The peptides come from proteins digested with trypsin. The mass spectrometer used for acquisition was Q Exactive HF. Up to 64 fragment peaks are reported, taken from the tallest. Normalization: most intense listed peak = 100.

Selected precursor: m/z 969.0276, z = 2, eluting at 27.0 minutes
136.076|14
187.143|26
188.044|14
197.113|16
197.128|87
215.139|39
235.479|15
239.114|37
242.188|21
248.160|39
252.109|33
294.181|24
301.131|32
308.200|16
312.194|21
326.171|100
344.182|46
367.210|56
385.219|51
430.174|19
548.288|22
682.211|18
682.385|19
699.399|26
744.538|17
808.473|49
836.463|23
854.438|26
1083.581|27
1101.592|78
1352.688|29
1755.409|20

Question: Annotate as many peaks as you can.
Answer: 248.16 (y2 +TK), 385.22 (y3 +H), 548.29 (y4 +Y), 1101.59 (y9), 1352.69 (y11 +NH), 215.14 (b2 +LT), 344.18 (b3 +E), 699.40 (b6 +IKN), 836.46 (b7 +H), 367.21 (y3-18), 1083.58 (y9-18), 197.13 (b2-18), 326.17 (b3-18), 187.14 (a2), 239.11 (int. HT), 242.19 (int. IK), 252.11 (int. NH), 294.18 (int. PTL-18), 301.13 (int. YH), 312.19 (int. PTL), 430.17 (int. EYH), 136.08 (Imm-Y)

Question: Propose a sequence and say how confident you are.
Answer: LTEIKNHPTLIEYHTK (almost certain)

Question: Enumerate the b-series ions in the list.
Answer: b2, b3, b6 and b7.

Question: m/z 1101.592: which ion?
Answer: m/z 1101.592 represents y9, namely the last 9 residues (PTLIEYHTK), charge 1+.